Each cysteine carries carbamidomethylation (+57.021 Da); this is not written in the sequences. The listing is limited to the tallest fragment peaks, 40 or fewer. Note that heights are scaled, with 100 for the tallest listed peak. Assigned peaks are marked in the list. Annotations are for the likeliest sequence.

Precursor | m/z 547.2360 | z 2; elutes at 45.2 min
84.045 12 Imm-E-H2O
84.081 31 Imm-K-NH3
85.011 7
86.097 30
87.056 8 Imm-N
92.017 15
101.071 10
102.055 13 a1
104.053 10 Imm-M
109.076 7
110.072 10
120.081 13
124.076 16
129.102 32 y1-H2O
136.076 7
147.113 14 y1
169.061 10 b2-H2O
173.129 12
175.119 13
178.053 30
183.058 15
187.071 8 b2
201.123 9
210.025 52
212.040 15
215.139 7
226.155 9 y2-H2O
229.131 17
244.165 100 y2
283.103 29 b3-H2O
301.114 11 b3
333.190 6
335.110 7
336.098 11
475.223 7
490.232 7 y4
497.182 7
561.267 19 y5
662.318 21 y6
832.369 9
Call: EGNMTAMDPK
Confidence: very strong, 99%
Close rivals: nothing close
Formula: C43H72N12O17S2
Error: -0.5 ppm
Cleavages seen: 7 of 9

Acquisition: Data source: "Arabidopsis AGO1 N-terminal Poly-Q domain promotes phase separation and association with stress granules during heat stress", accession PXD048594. Sample from Arabidopsis thaliana. Sample conditions: material: seedlings, GFP immunoprecipitate. Proteolytic enzyme: trypsin. Measurements were performed with Q Exactive Plus as the instrument.